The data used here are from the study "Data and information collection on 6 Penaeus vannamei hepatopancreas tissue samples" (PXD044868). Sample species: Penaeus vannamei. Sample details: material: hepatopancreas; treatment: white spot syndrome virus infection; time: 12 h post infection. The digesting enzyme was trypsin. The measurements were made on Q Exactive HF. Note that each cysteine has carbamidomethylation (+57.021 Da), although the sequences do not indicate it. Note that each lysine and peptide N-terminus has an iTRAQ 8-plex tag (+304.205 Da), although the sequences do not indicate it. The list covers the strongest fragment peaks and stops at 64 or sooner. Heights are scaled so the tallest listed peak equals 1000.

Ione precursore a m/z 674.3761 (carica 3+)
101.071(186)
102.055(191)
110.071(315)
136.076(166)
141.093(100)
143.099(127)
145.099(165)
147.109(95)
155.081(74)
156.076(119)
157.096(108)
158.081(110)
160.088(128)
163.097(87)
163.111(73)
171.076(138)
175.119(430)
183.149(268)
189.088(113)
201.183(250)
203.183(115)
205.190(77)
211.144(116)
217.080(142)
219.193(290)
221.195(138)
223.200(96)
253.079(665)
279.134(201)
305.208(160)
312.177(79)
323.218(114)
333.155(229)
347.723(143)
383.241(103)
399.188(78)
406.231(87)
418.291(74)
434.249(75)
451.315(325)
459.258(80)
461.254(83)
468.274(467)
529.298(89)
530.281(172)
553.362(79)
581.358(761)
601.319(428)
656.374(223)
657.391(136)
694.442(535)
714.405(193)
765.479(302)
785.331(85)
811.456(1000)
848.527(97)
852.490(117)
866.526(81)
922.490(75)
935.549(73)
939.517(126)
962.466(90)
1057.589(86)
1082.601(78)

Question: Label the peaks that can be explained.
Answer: y1 (175.12); y2 (312.18); y4 (530.28); y5 (601.32); y6 (714.41); y7 (811.46); y7²⁺ (406.23); y8 (939.52); b1 (468.27); b2 (581.36); b3 (694.44); b4 (765.48); b5 (866.53); b7 (1082.60); y8-NH3 (922.49); b6-H2O (935.55); a2 (553.36); internal TS-H2O (171.08); internal PI-CO (183.15); internal TS (189.09); internal PI (211.14); internal SE (217.08); imm. Q (101.07); imm. E (102.06); imm. H (110.07); imm. Y (136.08)

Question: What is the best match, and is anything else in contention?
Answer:
1. YLIATSEQPIAAFHR (firm, 99%)